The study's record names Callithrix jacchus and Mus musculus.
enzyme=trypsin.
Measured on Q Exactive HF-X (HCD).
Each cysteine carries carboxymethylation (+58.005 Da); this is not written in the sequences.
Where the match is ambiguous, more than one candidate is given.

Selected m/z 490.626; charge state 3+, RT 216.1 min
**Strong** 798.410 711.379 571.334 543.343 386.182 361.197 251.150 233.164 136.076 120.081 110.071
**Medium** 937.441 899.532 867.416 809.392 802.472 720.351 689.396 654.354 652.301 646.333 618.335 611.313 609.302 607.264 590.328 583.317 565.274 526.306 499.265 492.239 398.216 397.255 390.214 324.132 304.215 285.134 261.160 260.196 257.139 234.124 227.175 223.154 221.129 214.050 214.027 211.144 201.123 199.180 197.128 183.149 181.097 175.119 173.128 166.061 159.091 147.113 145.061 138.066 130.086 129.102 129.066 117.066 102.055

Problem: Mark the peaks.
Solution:
147.113 y1
390.214 y3
590.328 y5
689.396 y6
899.532 y8
361.197 b3
571.334 b5
129.102 y1-H2O
130.086 y1-NH3
543.343 a5
120.081 imm. F
159.091 imm. W

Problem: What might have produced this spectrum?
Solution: RFGPIPLVSLGWK [confident, 99%]

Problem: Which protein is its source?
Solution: NADH dehydrogenase [ubiquinone] 1 alpha subcomplex subunit 9, mitochondrial (NDUFA9, F7B597, Callithrix jacchus), residues 222 to 234.